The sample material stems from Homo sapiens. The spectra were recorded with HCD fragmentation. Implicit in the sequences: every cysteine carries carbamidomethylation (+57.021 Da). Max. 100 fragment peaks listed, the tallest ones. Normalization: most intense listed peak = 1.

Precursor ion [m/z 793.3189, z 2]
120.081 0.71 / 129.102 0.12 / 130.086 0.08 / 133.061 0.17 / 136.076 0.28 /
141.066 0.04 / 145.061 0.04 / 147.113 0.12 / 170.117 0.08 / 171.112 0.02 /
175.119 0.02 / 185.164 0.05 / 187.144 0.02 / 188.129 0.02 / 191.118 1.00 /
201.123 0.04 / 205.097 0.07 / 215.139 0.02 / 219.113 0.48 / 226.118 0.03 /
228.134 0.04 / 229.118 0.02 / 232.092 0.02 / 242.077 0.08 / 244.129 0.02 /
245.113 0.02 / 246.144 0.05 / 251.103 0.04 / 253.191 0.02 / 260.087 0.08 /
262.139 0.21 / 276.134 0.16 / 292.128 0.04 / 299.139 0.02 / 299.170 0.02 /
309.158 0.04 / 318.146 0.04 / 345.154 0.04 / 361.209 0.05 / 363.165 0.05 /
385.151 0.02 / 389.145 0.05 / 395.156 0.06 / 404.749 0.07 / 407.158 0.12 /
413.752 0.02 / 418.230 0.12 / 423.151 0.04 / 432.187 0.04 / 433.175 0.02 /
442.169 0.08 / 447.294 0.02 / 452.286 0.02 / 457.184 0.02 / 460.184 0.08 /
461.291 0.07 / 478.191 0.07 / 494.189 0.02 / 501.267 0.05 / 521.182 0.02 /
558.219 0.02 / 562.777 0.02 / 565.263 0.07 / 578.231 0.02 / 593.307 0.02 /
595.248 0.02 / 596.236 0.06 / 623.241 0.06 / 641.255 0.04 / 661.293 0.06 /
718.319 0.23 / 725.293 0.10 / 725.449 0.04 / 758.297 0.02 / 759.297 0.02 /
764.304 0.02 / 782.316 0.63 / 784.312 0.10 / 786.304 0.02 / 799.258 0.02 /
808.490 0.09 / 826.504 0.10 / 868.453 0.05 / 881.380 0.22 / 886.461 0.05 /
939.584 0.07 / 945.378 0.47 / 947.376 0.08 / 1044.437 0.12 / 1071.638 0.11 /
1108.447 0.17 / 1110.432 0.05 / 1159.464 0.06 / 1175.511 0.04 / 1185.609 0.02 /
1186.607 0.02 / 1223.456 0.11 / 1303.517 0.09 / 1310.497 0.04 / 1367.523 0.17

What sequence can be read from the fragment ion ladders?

The precursor sits at m/z 793.3189 with charge 2+, so the neutral mass is 1584.623 Da.

The y-ion series, read from the C-terminus, with a start of 19.018 (water plus a proton):
y1 147.113: +128.095 = K
y2 262.139: +115.026 = D
y3 361.209: +99.070 = V
y4 418.230: +57.021 = G
y5 565.263: +147.033 = M(+15.99)
y6 725.293: +160.030 = C(+57.02)
y7 782.316: +57.023 = G
y8 945.378: +163.062 = Y
y9 1108.447: +163.069 = Y
y11 1310.497: +202.050 = maybe D + S; order not shown
y12 1367.523: +57.026 = G
From the last y ion to the whole peptide (MH+): 218.11 = maybe A + F; order not shown

We read the b series from the N-terminus, starting from a proton (1.007):
b2 219.113: +218.106 = maybe A + F; order not shown
b3 276.134: +57.021 = G
b4 363.165: +87.031 = S
b5 478.191: +115.026 = D
b6 641.255: +163.064 = Y

These singly charged ions give only part of the sequence: {218.106}GSDYYGCM[Oxidation]GVDK.

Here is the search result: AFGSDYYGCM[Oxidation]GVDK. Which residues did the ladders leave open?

218.106 = AF (calculated 218.106)
Its calculated mass is 1584.622 Da, and the precursor gives 1584.623.

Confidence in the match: high, 99%
Fragment annotation:
120.081  Imm-F
129.102  y1-18
130.086  y1-17
136.076  Imm-Y
145.061  int. GS
147.113  y1
191.118  a2
205.097  int. FG
219.113  b2
242.077  int. GSD-18
244.129  y2-18
245.113  y2-17
260.087  int. GSD
262.139  y2
276.134  b3
292.128  int. FGS
345.154  b4-18
361.209  y3
363.165  b4
407.158  int. FGSD
418.230  y4
423.151  int. GSDY
460.184  b5-18
478.191  b5
501.267  y5-64
565.263  y5
623.241  b6-18
641.255  b6
661.293  y6-64
718.319  y7-64
725.293  y6
764.304  y7-18
782.316  y7
784.312  prec-18^2+
786.304  b7-18
881.380  y8-64
945.378  y8
1044.437  y9-64
1108.447  y9
1159.464  y10-64
1303.517  y12-64
1310.497  y11
1367.523  y12